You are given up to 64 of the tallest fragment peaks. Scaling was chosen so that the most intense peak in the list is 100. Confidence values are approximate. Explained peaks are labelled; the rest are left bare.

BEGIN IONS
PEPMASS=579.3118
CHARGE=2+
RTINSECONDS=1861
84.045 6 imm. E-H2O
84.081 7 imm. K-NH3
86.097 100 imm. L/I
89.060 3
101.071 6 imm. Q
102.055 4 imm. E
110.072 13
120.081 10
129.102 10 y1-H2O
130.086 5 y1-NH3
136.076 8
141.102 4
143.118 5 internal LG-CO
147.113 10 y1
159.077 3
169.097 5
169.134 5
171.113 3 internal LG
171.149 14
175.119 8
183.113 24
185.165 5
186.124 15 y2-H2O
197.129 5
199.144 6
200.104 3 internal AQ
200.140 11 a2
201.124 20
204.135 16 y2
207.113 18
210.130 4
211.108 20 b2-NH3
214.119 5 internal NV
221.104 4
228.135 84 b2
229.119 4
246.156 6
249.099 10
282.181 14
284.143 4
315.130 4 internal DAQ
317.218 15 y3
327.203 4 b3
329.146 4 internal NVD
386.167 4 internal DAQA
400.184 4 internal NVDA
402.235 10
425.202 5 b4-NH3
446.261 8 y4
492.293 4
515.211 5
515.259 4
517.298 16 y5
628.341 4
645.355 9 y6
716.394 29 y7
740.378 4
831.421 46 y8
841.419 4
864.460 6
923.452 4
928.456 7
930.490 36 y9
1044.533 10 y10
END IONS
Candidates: {"LNVDAQAELGK": "99%"}
PTMs: none; Molecular formula: C49H84N14O18; Intensity explained: 67%; Backbone bonds with an ion: 10 of 10; Taxon: Cupriavidus necator

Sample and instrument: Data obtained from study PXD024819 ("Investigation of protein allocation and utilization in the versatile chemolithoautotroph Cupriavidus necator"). Taxon: Cupriavidus necator H16. Sample conditions: strain: H16 (DSM 428); genome: GCA_000009285.2; material: whole cells; setting: chemostat steady state; medium: minimal medium, ammonium limitation (fructose carbon source); dilution rate: 0.25 per hour. The protease used was trypsin. Acquisition details: instrument Q Exactive HF, fragmentation HCD.